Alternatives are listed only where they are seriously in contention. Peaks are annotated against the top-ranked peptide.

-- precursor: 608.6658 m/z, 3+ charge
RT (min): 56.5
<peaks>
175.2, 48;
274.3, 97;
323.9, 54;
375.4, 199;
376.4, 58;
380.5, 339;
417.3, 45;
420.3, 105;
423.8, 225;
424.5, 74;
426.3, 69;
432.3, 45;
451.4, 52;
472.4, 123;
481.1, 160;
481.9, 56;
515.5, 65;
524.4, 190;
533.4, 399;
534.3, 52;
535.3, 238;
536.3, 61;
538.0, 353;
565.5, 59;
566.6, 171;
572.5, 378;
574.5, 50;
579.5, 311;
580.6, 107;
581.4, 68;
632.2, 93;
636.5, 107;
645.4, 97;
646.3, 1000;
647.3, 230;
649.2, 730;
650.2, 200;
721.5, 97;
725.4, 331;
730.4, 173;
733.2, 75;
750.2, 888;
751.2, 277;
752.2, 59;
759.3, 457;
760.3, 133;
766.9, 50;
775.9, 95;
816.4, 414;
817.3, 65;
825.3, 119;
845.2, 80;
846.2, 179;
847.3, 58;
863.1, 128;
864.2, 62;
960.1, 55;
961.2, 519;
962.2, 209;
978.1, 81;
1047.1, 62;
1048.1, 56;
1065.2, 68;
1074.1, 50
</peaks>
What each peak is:
| m/z | ion |
|---|---|
| 175.2 | y1 +R |
| 274.3 | y2 +V |
| 535.3 | y4 +C(cam)T |
| 649.2 | y5 +N |
| 750.2 | y6 +T |
| 863.1 | y7 +L |
| 432.3 | y7++ |
| 420.3 | b1 +(itraq8)-D |
| 759.3 | b4 +ILL |
| 538.0 | b7++ +SDL |
| 645.4 | b9++ +TN |
| 725.4 | b10++ +C(cam) |
| 775.9 | b11++ +T |
| 825.3 | b12++ +V |
| 632.2 | y5-NH3 |
| 524.4 | y9-H2O++ |
| 472.4 | b6-H2O++ |
| 579.5 | b8-H2O++ |
| 636.5 | b9-H2O++ |
| 766.9 | b11-H2O++ |
| 816.4 | b12-H2O++ |
| 375.4 | y6++ or y3 |
| 533.4 | y9++ or b2 |
| 646.3 | b3 or y11++ |
| 846.2 | b5 or y7-NH3 |
| 536.3 | y4 isotope |
| 650.2 | y5 isotope |
| 751.2 | y6 isotope |
| 760.3 | b4 isotope |
| 864.2 | y7 isotope |
Best candidate: (itraq8)-DILLSDLTNC(cam)TVR (prob. 0.99)
Modifications: an iTRAQ 8-plex tag on the N-terminus and carbamidomethylation on C10
Molecular formula: C70[13C]7H134N21[15N]O26S
Theoretical neutral mass: 1822.9766 Da
Explained intensity: 65%
Protein: Tubulin-specific chaperone C (Tbcc, M0R7S2)
Residues: 199-211
Neutral mass: 1822.976 Da
Stretches of unproven order: S5-D6

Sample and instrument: The sample comes from Rattus rattus. The sample: material: INS-1E insulinoma cells; strain: INS-1E. Proteins were proteolysed with trypsin. MS2 spectra: CID, acquired on LTQ Orbitrap Velos. Fragment tolerance: 0.5 m/z.